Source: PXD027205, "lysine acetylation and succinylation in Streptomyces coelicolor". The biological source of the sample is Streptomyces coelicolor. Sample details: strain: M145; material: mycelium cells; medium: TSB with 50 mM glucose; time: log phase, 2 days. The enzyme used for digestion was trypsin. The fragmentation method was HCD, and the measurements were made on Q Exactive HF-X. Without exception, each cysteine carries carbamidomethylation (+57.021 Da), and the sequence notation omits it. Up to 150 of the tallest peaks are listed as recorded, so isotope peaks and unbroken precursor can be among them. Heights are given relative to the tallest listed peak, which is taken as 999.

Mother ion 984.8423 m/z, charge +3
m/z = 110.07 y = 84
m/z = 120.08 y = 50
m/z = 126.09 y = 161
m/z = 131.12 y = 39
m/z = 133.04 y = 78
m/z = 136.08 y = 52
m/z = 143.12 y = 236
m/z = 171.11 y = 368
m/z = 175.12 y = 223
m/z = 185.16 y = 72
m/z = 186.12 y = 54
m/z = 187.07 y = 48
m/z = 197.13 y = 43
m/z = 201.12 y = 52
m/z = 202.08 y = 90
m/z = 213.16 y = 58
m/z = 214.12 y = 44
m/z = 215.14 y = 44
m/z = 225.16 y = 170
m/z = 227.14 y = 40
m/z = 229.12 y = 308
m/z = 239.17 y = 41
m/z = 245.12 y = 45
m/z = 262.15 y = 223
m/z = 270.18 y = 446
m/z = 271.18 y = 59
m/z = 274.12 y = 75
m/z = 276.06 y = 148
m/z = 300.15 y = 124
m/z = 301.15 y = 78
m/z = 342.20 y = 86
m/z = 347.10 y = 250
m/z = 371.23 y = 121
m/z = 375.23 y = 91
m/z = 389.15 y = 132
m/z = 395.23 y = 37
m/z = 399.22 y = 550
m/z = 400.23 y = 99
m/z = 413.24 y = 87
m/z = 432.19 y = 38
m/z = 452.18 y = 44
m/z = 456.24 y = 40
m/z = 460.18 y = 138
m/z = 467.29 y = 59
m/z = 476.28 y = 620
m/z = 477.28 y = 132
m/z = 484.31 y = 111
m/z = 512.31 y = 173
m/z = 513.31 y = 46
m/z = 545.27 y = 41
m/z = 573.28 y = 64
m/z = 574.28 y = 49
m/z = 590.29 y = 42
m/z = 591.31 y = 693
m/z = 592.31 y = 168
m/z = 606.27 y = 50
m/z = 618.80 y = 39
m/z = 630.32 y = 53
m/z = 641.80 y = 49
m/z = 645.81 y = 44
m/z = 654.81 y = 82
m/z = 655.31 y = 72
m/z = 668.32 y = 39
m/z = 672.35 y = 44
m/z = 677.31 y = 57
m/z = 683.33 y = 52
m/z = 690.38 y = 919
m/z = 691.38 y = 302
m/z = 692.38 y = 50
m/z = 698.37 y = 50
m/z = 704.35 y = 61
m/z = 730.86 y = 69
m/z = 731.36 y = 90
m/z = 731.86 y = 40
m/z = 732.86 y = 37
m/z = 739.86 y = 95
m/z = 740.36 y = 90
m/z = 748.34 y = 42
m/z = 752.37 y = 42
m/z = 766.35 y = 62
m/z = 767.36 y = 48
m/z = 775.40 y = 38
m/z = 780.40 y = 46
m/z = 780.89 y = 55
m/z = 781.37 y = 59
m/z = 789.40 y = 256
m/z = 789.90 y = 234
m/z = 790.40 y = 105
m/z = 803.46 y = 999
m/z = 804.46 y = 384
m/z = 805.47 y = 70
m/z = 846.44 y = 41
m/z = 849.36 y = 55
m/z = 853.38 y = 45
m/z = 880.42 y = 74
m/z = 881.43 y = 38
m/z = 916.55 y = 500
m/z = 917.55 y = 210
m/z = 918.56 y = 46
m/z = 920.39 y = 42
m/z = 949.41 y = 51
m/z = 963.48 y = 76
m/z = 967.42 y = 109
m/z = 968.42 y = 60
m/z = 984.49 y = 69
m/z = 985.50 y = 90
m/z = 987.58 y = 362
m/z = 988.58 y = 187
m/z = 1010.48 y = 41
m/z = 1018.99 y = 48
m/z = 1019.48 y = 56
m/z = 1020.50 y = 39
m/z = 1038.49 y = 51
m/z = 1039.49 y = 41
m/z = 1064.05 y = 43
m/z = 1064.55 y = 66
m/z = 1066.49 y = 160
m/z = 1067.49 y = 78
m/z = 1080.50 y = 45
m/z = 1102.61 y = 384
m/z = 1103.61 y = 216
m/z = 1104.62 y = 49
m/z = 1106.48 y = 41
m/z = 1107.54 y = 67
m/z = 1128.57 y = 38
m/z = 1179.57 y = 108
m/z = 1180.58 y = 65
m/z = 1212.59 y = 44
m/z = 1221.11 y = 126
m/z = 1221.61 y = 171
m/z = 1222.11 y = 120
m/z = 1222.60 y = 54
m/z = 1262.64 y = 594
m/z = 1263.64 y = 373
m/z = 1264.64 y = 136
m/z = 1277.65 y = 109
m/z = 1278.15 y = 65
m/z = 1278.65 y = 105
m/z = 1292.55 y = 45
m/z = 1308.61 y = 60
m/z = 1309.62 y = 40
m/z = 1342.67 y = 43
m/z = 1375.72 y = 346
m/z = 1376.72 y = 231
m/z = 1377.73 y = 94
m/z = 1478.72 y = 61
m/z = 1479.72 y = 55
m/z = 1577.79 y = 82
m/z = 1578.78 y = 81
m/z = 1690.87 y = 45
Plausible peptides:
  GLVEIGEGAHGSK(+42.01)SNVLCDALLVDTISR, high, 99%
Calculated mass: 2951.5022 Da | Share of listed intensity explained: 83% | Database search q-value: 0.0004 | Observed mass: 2951.505 Da | Residues the ladder does not order: G1-L2, G6-E7, G8-A9, G11-S12, S14-N15
Peak identities: 175.12 is y1 +R; 262.15 is y2 +S; 375.23 is y3 +I; 476.28 is y4 +T; 591.31 is y5 +D; 690.38 is y6 +V; 803.46 is y7 +L; 916.55 is y8 +L; 987.58 is y9 +A; 1102.61 is y10 +D; 1262.64 is y11 +C; 1375.72 is y12 +L; 1064.05 is y19++; 1221.11 is y23++; 171.11 is b2 +GL; 270.18 is b3 +V; 399.22 is b4 +E; 512.31 is b5 +I; 698.37 is b7 +GE; 963.48 is b10 +GAH; 1107.54 is b12 +GS; 1277.65 is b13 +K(+42.01); 1478.72 is b15 +SN; 739.86 is b15++; 1577.79 is b16 +V; 789.40 is b16++; 1690.87 is b17 +L; 1018.99 is b20++ +CDA; 245.12 is y2-NH3; 1212.59 is y23-NH3++; 545.27 is b12-H2O++; 630.32 is b13-H2O++; 730.86 is b15-H2O++; 780.40 is b16-H2O++; 780.89 is b16-NH3++; 1010.48 is b20-NH3++; 143.12 is a2; 371.23 is a4; 484.31 is a5; 185.16 is LV-CO internal; 186.12 is NV-CO internal; 187.07 is GE internal; 197.13 is TI-H2O internal; 201.12 is IS internal; 202.08 is SN internal; 213.16 is LV internal; 214.12 is NV internal; 215.14 is TI internal; 229.12 is VE internal; 274.12 is LC internal; 276.06 is CD internal; 300.15 is EIG internal; 301.15 is SNV internal; 342.20 is LVE internal; 347.10 is CDA internal; 389.15 is LCD internal; 413.24 is DALL internal; 460.18 is LCDA internal; 110.07 is imm(H); 126.09 is imm(K(ac)-NH3); 133.04 is imm(C(cam)); 271.18 is b3 13C; 400.23 is b4 13C; 477.28 is y4 13C; 513.31 is b5 13C; 592.31 is y5 13C; 691.38 is y6 13C; 692.38 is y6 13C2; 731.36 is b15-H2O++ 13C; 731.86 is b15-H2O++ 13C2; 740.36 is b15++ 13C; 789.90 is b16++ 13C; 790.40 is b16++ 13C2; 804.46 is y7 13C; 805.47 is y7 13C2; 917.55 is y8 13C; 918.56 is y8 13C2; 988.58 is y9 13C; 1064.55 is y19++ 13C; 1103.61 is y10 13C; 1104.62 is y10 13C2; 1221.61 is y23++ 13C; 1222.11 is y23++ 13C2; 1222.60 is y23++ 13C3; 1263.64 is y11 13C; 1264.64 is y11 13C2; 1278.65 is b13 13C; 1376.72 is y12 13C; 1377.73 is y12 13C2; 1479.72 is b15 13C; 1578.78 is b16 13C